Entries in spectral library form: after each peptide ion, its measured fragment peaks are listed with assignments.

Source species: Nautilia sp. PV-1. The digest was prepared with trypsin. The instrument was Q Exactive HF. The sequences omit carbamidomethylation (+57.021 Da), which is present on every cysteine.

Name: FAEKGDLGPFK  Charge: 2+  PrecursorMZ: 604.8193
	Mz 102.0551; y 35; id immonium E
	Mz 120.0808; y 965; id immonium F
	Mz 129.1021; y 936; id y(1)-H2O
	Mz 130.0860; y 222; id y(1)-NH3
	Mz 136.0754; y 177
	Mz 147.1126; y 404; id y(1)
	Mz 155.0815; y 44; id int. GP
	Mz 173.0915; y 67
	Mz 191.1175; y 696; id a(2)
	Mz 215.3439; y 67
	Mz 215.3564; y 318
	Mz 216.1334; y 64
	Mz 217.1329; y 53
	Mz 219.1123; y 645; id b(2)
	Mz 234.1443; y 128
	Mz 240.1339; y 364; id int. EK-H2O
	Mz 258.1450; y 51; id int. EK
	Mz 294.1806; y 59; id y(2)
	Mz 302.1483; y 41; id int. GPF
	Mz 341.4636; y 34
	Mz 348.1547; y 127; id b(3)
	Mz 391.2331; y 297; id y(3)
	Mz 422.7303; y 128; id y(8)-NH3++
	Mz 430.2443; y 38; id y(4)-H2O
	Mz 431.2445; y 223; id y(8)++
	Mz 445.9830; y 39
	Mz 448.2546; y 345; id y(4)
	Mz 486.7591; y 208; id y(9)-H2O++
	Mz 495.7650; y 110; id y(9)++
	Mz 531.2842; y 302; id y(10)++
	Mz 561.3377; y 648; id y(5)
	Mz 595.8099; y 37; id precursor-H2O++
	Mz 618.3500; y 38
	Mz 646.3311; y 56
	Mz 648.2996; y 96; id b(6)
	Mz 676.3614; y 114; id y(6)
	Mz 715.3763; y 57; id y(7)-H2O
	Mz 733.3303; y 36
	Mz 733.3857; y 1000; id y(7)
	Mz 745.4012; y 40
	Mz 761.3753; y 38; id b(7)
	Mz 818.4019; y 258; id b(8)
	Mz 861.4822; y 500; id y(8)
	Mz 972.5124; y 136; id y(9)-H2O
	Mz 990.5243; y 515; id y(9)
	Mz 1061.5588; y 165; id y(10)
	Mz 1062.5447; y 36
Conf.: secure

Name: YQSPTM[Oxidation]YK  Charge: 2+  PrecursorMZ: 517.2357
	Mz 119.0492; y 55
	Mz 129.1021; y 240; id y(1)-H2O
	Mz 130.0861; y 49; id y(1)-NH3
	Mz 133.0606; y 61
	Mz 136.0755; y 1000; id immonium Y
	Mz 147.0439; y 85
	Mz 147.1126; y 85; id y(1)
	Mz 157.0970; y 69
	Mz 171.1123; y 19
	Mz 175.1184; y 49
	Mz 181.0601; y 26
	Mz 181.0967; y 407
	Mz 201.1230; y 63
	Mz 215.3696; y 29
	Mz 215.3821; y 121
	Mz 217.1039; y 68
	Mz 229.1038; y 65
	Mz 229.1182; y 59
	Mz 241.1040; y 27
	Mz 246.1444; y 45
	Mz 258.0758; y 18
	Mz 264.1335; y 22; id a(2)
	Mz 272.1089; y 84
	Mz 272.1236; y 253
	Mz 275.1022; y 154; id b(2)-NH3
	Mz 284.1096; y 53
	Mz 288.2024; y 58
	Mz 289.1351; y 104
	Mz 292.1283; y 192; id b(2)
	Mz 300.1740; y 62
	Mz 301.1361; y 183
	Mz 303.3271; y 29
	Mz 310.1752; y 87; id y(2)
	Mz 313.1364; y 122
	Mz 316.1697; y 24
	Mz 328.1582; y 54; id y(5)++
	Mz 333.1944; y 20
	Mz 342.1628; y 28
	Mz 344.1421; y 66
	Mz 356.1423; y 108
	Mz 357.2118; y 44
	Mz 361.1702; y 21
	Mz 373.1681; y 193
	Mz 379.1593; y 46; id b(3)
	Mz 385.1680; y 130
	Mz 393.2129; y 47; id y(3)-CH4SO
	Mz 394.7021; y 18
	Mz 415.1635; y 19
	Mz 416.1720; y 22
	Mz 426.6998; y 28; id y(7)-H2O++
	Mz 428.1743; y 28
	Mz 433.1743; y 28; id int. SPTM[Oxidation]
	Mz 445.2018; y 79
	Mz 457.2080; y 72; id y(3)
	Mz 558.2572; y 52; id y(4)
	Mz 568.2408; y 22
	Mz 591.3133; y 139; id y(5)-CH4SO
	Mz 655.3099; y 147; id y(5)
	Mz 660.3326; y 27
	Mz 678.3440; y 391; id y(6)-CH4SO
	Mz 724.3300; y 23; id y(6)-H2O
	Mz 742.3422; y 296; id y(6)
	Mz 789.3749; y 103
	Mz 853.3765; y 65; id y(7)-NH3
Conf.: secure

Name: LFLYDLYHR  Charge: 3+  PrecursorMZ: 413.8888
	Mz 110.0714; y 58; id immonium H
	Mz 119.0493; y 12
	Mz 120.0809; y 1000; id immonium F
	Mz 129.1021; y 15
	Mz 136.0756; y 591; id immonium Y
	Mz 147.1125; y 12
	Mz 158.0923; y 12; id y(1)-NH3
	Mz 175.1188; y 283; id y(1)
	Mz 181.0835; y 11
	Mz 201.1234; y 16
	Mz 214.0992; y 178
	Mz 233.0920; y 16
	Mz 233.1646; y 674; id a(2)
	Mz 233.1779; y 23
	Mz 249.1447; y 14
	Mz 249.1594; y 318; id int. LY-CO
	Mz 251.1024; y 19; id int. YD-CO
	Mz 252.1449; y 23
	Mz 261.1596; y 182; id b(2)
	Mz 277.1536; y 43; id int. LY
	Mz 279.0972; y 71; id int. YD
	Mz 294.6660; y 20; id y(4)++
	Mz 295.1508; y 77; id y(2)-NH3
	Mz 301.1405; y 53
	Mz 312.1779; y 146; id y(2)
	Mz 352.1795; y 14; id y(5)++
	Mz 392.1809; y 101; id int. LYD
	Mz 433.7107; y 57; id y(6)++
	Mz 458.2132; y 17; id y(3)-NH3
	Mz 475.2408; y 262; id y(3)
	Mz 490.2527; y 14; id y(7)++
	Mz 588.3246; y 444; id y(4)
	Mz 686.3223; y 41; id y(5)-NH3
	Mz 703.3510; y 631; id y(5)
	Mz 866.4140; y 516; id y(6)
	Mz 979.5007; y 52; id y(7)
Conf.: secure